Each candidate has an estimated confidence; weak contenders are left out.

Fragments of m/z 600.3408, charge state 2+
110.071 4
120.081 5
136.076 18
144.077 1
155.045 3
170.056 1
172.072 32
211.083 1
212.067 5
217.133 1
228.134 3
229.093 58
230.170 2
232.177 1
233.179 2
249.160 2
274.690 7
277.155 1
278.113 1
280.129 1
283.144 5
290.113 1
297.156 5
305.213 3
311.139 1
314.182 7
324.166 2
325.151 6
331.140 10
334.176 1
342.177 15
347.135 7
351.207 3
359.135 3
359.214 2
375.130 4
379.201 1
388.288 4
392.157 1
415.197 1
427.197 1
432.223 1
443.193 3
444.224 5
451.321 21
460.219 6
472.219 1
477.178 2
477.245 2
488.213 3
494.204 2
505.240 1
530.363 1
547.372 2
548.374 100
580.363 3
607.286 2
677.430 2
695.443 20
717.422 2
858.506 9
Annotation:
y1: 451.321
y2: 548.374
y3: 695.443
y4: 858.506
b2: 172.072
b3: 229.093
b4: 342.177
b5: 505.240
y2-H2O: 530.363
y3-H2O: 677.430
b2-NH3: 155.045
b3-H2O: 211.083
b3-NH3: 212.067
b4-H2O: 324.166
b4-NH3: 325.151
b5-NH3: 488.213
a2: 144.077
a4: 314.182
a5: 477.245
internal GGL: 228.134
internal LY-CO: 249.160
internal LY: 277.155
internal YF-CO: 283.144
internal YF: 311.139
internal GLY: 334.176
Imm-F: 120.081
Imm-Y: 136.076
tag ion: 305.213
ID: NGGLYFPK[+304.2071]
Posterior probability: 99%
Mods: a TMTpro tag on K8
Molecular formula: C51[13C]7H87N11[15N]2O14
Monoisotopic mass: 1198.6671 Da
Precursor mass error: -0.0 ppm
Bonds covered: 6 of 7
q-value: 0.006
Protein's organism: Mus musculus
Measured neutral mass: 1198.667 Da
Stretches of unproven order: N1-G2

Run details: The biological material was derived from Mus musculus. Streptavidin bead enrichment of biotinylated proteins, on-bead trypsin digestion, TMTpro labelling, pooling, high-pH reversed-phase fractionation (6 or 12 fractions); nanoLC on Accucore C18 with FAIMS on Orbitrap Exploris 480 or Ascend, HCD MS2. The sample: extract: streptavidin-enriched biotinylated proteins; fraction: fraction 5. Protease used: trypsin. Peptides were fragmented with HCD.